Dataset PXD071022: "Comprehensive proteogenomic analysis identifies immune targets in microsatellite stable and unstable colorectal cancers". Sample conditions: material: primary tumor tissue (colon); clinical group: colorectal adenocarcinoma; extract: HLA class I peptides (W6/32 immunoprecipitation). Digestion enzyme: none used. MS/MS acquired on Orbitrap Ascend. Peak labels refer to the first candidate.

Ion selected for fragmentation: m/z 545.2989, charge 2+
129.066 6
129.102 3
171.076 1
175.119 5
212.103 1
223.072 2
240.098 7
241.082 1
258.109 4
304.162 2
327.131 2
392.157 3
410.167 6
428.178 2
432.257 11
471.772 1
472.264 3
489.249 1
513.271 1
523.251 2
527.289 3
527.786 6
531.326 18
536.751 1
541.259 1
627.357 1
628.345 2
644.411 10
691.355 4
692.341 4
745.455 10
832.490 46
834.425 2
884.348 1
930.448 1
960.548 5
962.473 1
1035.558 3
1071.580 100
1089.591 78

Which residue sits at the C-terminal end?
R = arginine.

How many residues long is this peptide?
A total of 9 residues.

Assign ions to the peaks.
- y1, 175.119
- y2, 304.162
- y3, 432.257
- y4, 531.326
- y5, 644.411
- y6, 745.455
- y7, 832.490
- y8, 960.548
- b2, 258.109
- y8-H2O²⁺, 471.772
- y8-NH3²⁺, 472.264
- b2-H2O, 240.098
- b2-NH3, 241.082
- b3-H2O, 327.131
- b4-H2O, 428.178
- b5-H2O, 541.259
- precursor, 1089.591

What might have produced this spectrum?
EQSTIVKER
Est. probability: 0.99

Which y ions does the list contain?
y1, y2, y3, y4, y5, y6, y7 and y8.